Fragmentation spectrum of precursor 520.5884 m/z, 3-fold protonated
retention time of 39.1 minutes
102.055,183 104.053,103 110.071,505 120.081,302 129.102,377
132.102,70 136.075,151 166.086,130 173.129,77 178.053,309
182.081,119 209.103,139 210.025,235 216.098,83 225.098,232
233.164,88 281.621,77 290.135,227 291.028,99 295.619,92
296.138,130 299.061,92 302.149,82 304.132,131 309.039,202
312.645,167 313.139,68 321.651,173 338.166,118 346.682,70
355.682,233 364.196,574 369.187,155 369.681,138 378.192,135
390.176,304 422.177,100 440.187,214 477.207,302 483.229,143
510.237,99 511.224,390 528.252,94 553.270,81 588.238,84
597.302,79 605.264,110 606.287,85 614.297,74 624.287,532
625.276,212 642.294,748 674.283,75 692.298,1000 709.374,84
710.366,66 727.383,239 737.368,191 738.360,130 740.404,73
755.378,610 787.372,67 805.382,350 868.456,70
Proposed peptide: ENRQNLLSQSHAY (firm)
Modified residues: none | Elemental formula: C65H102N22O23 | Mass error: -3.5 ppm | Intensity explained: 62% | Backbone bonds with an ion: 8 of 12 | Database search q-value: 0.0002 | Observed mass: 1558.743 Da
Marked peaks: y1 at 182.081, y3 at 390.176, y4 at 477.207, y5 at 605.264, y6 at 692.298, y7 at 805.382, b4 at 528.252, b5 at 642.294, b5++ at 321.651, b6 at 755.378, b6++ at 378.192, b7 at 868.456, y5-NH3 at 588.238, y6-H2O at 674.283, y7-H2O at 787.372, b4-H2O at 510.237, b4-NH3 at 511.224, b5-H2O at 624.287, b5-H2O++ at 312.645, b5-NH3++ at 313.139, b6-H2O at 737.368, b6-H2O++ at 369.187, b6-NH3++ at 369.681, a1 at 102.055, a2 at 216.098, a5 at 614.297, a6 at 727.383, int. HA at 209.103, int. SH at 225.098, int. SQSH at 440.187, immonium H at 110.071, immonium Y at 136.075

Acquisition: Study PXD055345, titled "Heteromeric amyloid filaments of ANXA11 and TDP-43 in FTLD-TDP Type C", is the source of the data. The analysed material came from Homo sapiens. Conditions of this sample: material: prefrontal cortex, sarkosyl-insoluble filament extract; clinical group: FTLD-TDP type C; extract: sarkosyl-insoluble, chymotrypsin digest; fraction: 2. Cleavage enzyme: chymotrypsin. Spectra were acquired by HCD fragmentation; the instrument was Q Exactive Plus.